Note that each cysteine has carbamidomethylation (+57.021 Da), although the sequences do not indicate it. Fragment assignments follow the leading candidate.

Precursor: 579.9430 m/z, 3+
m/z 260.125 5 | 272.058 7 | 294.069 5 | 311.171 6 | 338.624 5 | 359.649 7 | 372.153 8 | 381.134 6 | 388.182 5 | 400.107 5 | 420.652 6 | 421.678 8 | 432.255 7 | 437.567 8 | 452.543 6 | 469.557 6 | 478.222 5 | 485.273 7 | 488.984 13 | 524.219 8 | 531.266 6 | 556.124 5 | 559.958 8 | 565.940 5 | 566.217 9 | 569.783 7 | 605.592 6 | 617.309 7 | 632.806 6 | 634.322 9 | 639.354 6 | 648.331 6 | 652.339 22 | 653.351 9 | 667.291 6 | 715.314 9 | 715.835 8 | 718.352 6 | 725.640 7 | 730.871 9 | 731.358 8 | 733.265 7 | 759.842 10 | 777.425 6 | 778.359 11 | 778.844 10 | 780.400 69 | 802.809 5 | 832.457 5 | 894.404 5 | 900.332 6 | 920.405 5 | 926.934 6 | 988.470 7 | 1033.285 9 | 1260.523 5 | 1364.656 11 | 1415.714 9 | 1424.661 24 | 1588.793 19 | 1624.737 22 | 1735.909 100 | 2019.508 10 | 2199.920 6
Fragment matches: [(372.153, "int(QDQ)"), (432.255, "y_3"), (634.322, "y_5-H2O"), (652.339, "y_5"), (780.400, "y_6"), (1424.661, "y_11"), (1624.737, "y_13")]
Best match: LAECQDQLQGYERK
Reliability: 0.90
Elemental formula: C72H116N22O26S
Precursor mass error: -4.6 ppm
Backbone bonds with an ion: 5 of 13
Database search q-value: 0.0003
From protein: Outer dense fiber protein 2 (Odf2, A3KGV1)
Protein's organism: Mus musculus
Neutral mass: 1736.807 Da
Residues whose order the peaks leave open: A2-E3, C4-L8, G10-Y11, E12-K14

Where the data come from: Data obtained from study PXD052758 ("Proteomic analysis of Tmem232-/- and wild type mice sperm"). The sample analysed here came from Mus musculus. The study asks how loss of the transmembrane protein TMEM232 causes immotile, malformed sperm and male infertility in mice. Sperm from caudal epididymides of three Tmem232 knockout and three wild-type adult mice were compared by TMT-labelled quantitative proteomics. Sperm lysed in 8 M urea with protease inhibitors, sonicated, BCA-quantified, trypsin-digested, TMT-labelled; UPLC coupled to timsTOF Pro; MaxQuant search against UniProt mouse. The sample: material: sperm from caudal epididymis; time: 8 weeks old; multiplexed genotypes: Tmem232 knockout and wild type. Proteins were digested with trypsin. Acquisition instrument: timsTOF Pro. Note that fragments of known charge are reported as if singly charged.